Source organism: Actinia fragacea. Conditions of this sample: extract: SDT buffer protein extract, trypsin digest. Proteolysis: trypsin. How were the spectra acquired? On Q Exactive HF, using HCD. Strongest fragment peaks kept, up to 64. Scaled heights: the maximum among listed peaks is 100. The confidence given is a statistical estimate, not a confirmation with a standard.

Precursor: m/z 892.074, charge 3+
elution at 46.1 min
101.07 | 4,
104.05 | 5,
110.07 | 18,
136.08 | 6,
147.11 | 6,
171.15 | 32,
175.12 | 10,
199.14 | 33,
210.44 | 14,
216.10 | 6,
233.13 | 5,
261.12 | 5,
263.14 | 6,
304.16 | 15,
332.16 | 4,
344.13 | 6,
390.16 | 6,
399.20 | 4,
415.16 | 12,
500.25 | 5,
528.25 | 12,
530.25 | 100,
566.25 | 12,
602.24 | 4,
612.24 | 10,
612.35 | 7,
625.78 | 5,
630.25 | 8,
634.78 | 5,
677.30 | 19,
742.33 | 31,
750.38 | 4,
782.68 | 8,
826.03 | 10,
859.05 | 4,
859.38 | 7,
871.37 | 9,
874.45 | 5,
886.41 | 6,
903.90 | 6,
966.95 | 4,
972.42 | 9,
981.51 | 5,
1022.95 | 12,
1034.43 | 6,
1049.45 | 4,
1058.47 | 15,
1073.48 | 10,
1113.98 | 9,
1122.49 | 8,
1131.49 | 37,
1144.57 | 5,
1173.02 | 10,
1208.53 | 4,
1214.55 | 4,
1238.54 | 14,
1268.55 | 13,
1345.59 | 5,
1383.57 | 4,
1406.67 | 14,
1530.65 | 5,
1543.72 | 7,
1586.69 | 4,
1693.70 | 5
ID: VVMTQATHLYFDHPYEPDPEER - 0.99
Elemental formula: C120H172N30O38S | Monoisotopic mass: 2673.2170 Da | Cleavages seen: 19 of 21 | Precursor neutral mass: 2673.200 Da
Assignments:
y1 175.12
y2 304.16
y4 530.25
y6 742.33
y7 871.37
y8 1034.43
y9 1131.49
y9++ 566.25
y10 1268.55
y10++ 634.78
y11 1383.57
y12 1530.65
y13 1693.70
y14++ 903.90
y15++ 972.42
y16++ 1022.95
y17++ 1058.47
y18++ 1122.49
y19++ 1173.02
y20++ 1238.54
y20+++ 826.03
y21+++ 859.05
b2 199.14
b9 981.51
b10 1144.57
b12 1406.67
b13 1543.72
b16++ 966.95
y10-H2O++ 625.78
y18-NH3++ 1113.98
a2 171.15
p-NH3+++ 886.41
int PY-CO 233.13
int PY 261.12
int VMT 332.16
int PYE 390.16
int PYEPD 602.24
Imm-Q 101.07
Imm-M 104.05
Imm-H 110.07
Imm-Y 136.08
y21+++ isotope 859.38